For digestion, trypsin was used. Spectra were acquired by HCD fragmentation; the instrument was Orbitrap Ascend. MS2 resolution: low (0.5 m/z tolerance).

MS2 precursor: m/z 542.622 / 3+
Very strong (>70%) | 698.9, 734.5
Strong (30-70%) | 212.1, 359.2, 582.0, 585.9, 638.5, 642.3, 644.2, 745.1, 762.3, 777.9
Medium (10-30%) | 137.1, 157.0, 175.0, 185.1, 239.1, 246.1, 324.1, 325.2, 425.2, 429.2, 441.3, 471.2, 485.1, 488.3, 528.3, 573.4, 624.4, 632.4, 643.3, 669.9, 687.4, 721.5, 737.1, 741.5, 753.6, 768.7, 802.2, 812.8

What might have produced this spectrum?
{"ASALIDR[+10.0083]PAPYFER[+10.0083]": "99%"}

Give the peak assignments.
185.1	y(1)
624.4	y(4)
528.3	y(8)++
585.9	y(9)++
642.3	y(10)++
698.9	y(11)++
734.5	y(12)++
777.9	y(13)++
212.1	b(3)-H2O
721.5	y(5) or b(13)++

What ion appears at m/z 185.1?
At m/z 185.1 the ion is y(1), which denotes the last residue (R), charge 1+.

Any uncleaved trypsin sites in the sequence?
No missed cleavages.